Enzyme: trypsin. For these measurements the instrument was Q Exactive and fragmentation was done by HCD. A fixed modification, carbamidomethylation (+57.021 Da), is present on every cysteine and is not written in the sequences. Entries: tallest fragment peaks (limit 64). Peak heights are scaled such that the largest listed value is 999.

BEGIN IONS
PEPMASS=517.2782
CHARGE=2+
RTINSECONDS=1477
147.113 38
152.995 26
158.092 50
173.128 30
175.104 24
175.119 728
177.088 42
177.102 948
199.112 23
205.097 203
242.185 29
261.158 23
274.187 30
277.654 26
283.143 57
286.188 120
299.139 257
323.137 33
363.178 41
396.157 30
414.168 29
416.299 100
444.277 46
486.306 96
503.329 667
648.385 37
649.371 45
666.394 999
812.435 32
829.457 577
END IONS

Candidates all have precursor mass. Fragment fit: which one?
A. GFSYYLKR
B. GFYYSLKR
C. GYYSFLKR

Candidate B.

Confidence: 99%
Fragment ions: y5 = 666.394, a2 = 177.102, y1 = 175.119, y4 = 503.329, y6 = 829.457, b2 = 205.097, y2-NH3 = 286.188, y3 = 416.299, y4-NH3 = 486.306, y1-NH3 = 158.092, y5-NH3 = 649.371, y5-H2O = 648.385, y6-NH3 = 812.435, internal YYS-H2O = 396.157, internal LK = 242.185, internal YYS = 414.168